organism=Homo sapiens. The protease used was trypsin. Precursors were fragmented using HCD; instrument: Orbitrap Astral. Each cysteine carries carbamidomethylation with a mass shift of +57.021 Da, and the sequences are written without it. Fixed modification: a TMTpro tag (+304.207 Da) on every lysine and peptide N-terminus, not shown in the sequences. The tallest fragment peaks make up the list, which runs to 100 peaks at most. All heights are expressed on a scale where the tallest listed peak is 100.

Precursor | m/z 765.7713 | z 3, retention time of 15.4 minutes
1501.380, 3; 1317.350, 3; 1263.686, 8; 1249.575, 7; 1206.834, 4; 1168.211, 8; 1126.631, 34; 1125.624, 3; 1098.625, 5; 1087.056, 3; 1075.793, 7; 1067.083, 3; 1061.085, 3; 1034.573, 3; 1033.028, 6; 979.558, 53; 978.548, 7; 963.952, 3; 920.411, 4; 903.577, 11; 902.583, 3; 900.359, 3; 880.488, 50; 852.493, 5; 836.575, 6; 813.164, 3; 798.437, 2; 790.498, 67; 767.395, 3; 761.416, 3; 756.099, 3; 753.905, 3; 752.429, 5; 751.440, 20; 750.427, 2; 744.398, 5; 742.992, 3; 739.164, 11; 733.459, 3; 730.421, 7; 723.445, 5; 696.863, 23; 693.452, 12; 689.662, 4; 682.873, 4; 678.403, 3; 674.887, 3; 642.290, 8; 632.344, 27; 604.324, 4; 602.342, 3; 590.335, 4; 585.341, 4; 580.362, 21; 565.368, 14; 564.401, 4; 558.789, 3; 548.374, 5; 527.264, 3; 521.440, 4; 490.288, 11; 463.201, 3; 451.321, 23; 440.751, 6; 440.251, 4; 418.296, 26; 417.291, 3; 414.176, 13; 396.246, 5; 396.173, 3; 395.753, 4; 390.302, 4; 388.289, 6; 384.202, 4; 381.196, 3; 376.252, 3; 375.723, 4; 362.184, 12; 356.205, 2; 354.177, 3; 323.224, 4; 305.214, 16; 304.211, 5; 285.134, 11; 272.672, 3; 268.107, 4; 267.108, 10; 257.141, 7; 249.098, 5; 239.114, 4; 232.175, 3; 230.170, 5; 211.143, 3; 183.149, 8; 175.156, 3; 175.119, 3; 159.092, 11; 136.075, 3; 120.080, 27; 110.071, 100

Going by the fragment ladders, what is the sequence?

Given a precursor m/z of 765.7713 and a charge of 3+, the neutral mass equals 2294.292 Da.

The y series is read from the C-terminus and starts from water plus a proton (19.018):
y1 451.321: +432.303 = K(+304.21)
y2 580.362: +129.041 = E
y3 693.452: +113.090 = L/I
y4 790.498: +97.046 = P
y5 903.577: +113.079 = L/I
Subtract the last y ion from the whole peptide (MH+): 1391.72 = an unread stretch

Stepping through the b ions from the N-terminus, beginning from a proton (1.007):
b1 418.296: +417.289 = L/I with the terminal +304.21
b2 565.368: +147.072 = F
b3 751.440: +186.072 = W
b4 880.488: +129.048 = E
b5 979.558: +99.070 = V
b6 1126.631: +147.073 = F
b7 1263.686: +137.055 = H

The complement of y 903.577 lies 129.04 from b 1263.686: E

The peptide in the match is IFWEVFHELPLEK, at 2294.296 Da by calculation. Note that the steps do not separate L from I.

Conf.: almost certain, 99%
Labelled peaks:
- 110.071: H immonium
- 120.080: F immonium
- 159.092: W immonium
- 183.149: internal LP-CO
- 211.143: internal LP
- 239.114: internal HE-CO
- 249.098: internal HE-H2O
- 257.141: internal FH-CO
- 267.108: internal HE
- 285.134: internal FH
- 305.214: intact tag
- 384.202: internal VFH
- 390.302: a1
- 395.753: y4²⁺
- 414.176: internal FHE
- 418.296: b1
- 451.321: y1
- 527.264: internal FHEL
- 565.368: b2
- 580.362: y2
- 585.341: y7²⁺
- 632.344: b7²⁺
- 693.452: y3
- 696.863: b8²⁺
- 723.445: a3
- 744.398: b9-H2O²⁺
- 751.440: b3
- 790.498: y4
- 852.493: a4
- 880.488: b4
- 903.577: y5
- 979.558: b5
- 1098.625: a6
- 1126.631: b6
- 1263.686: b7